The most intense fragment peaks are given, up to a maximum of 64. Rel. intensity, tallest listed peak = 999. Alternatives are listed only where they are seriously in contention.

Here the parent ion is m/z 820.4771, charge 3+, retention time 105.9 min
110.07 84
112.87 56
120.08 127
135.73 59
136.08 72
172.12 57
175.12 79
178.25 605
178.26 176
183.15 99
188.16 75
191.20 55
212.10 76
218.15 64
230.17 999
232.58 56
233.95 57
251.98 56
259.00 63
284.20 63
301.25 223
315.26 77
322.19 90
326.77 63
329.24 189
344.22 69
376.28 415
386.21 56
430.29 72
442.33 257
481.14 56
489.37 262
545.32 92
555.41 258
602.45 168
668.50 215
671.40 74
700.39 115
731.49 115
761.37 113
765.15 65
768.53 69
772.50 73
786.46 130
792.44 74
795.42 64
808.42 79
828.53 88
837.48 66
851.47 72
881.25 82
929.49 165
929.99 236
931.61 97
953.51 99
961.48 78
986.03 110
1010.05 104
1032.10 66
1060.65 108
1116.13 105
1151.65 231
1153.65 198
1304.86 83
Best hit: [+229.1629]-VLLLC[+57.0215]GNREDESLEILK[+229.1629] 0.99
Measured neutral mass: 2458.409 Da
Peak labels:
* 376.28 = y1
* 489.37 = y2
* 602.45 = y3
* 731.49 = y4
* 931.61 = y6
* 1060.65 = y7
* 329.24 = b1
* 442.33 = b2
* 555.41 = b3
* 668.50 = b4
* 828.53 = b5
* 700.39 = b10^2+
* 808.42 = b12^2+
* 929.49 = b14^2+
* 986.03 = b15^2+
* 301.25 = a1
* 230.17 = cleaved tag
* 929.99 = b14^2+ M+1

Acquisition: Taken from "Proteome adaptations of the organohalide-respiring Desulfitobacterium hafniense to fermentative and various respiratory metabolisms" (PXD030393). Sample species: Desulfitobacterium hafniense DCB-2. The sample: strain: DCB-2; material: cells; extract: OFF-Gel peptide fraction; fraction: 02. The peptides result from digestion with trypsin. These are HCD spectra acquired on Orbitrap Fusion Lumos.